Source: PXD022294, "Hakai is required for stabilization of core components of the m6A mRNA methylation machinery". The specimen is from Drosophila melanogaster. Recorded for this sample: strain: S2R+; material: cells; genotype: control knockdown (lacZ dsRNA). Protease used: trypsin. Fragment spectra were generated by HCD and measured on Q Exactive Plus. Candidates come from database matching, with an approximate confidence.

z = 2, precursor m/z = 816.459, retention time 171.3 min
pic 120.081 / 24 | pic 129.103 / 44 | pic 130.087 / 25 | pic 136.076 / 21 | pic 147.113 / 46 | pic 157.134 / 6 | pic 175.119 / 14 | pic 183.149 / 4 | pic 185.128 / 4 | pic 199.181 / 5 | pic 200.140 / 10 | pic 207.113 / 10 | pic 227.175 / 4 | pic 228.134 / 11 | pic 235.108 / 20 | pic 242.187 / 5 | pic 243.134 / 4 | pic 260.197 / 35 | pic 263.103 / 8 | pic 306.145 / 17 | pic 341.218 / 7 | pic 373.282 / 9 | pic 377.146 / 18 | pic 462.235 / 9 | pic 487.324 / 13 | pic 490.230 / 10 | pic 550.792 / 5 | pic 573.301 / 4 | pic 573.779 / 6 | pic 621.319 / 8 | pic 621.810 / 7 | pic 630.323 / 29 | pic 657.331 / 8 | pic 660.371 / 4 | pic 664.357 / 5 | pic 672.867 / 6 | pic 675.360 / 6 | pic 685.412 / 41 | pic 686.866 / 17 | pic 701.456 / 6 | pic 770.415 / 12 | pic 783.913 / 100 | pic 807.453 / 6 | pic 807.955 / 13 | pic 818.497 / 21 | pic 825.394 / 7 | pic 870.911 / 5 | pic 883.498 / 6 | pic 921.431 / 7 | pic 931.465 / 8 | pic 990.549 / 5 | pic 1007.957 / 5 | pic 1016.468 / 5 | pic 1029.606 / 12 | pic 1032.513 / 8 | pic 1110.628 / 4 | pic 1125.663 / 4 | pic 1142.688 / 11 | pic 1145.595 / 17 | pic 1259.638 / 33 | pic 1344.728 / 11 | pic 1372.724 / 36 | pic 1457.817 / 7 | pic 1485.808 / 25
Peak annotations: 120.08 (imm(F)); 129.10 (y1-H2O); 130.09 (y1-NH3); 147.11 (y1); 199.18 (int II-CO); 200.14 (int NI-CO); 227.18 (int II); 228.13 (int NI); 235.11 (a2); 242.19 (y2-H2O); 260.20 (y2); 263.10 (b2); 341.22 (int NII); 373.28 (y3); 377.15 (b3); 462.24 (a4); 487.32 (y4); 490.23 (b4); 573.30 (b10(2+)); 621.32 (b11-H2O(2+)); 621.81 (b11-NH3(2+)); 630.32 (b11(2+)); 685.41 (y12(2+)); 686.87 (b12(2+)); 701.46 (y6); 807.45 (precursor-H2O(2+)); 807.96 (precursor-NH3(2+)); 931.47 (b8); 1029.61 (y9); 1032.51 (b9); 1125.66 (y10-NH3); 1142.69 (y10); 1145.60 (b10); 1259.64 (b11); 1344.73 (a12); 1372.72 (b12); 1457.82 (a13); 1485.81 (b13)
Matches:
  FDNIIGRDTINLLK (0.99)
Molecular formula: C73H122N20O22 | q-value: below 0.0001 | Protein match: Ubiquitin conjugation factor E4 A (Ube4A, Q9U4F8) | Residues: 773-786 | Taxon: Drosophila melanogaster | Precursor neutral mass: 1630.903 Da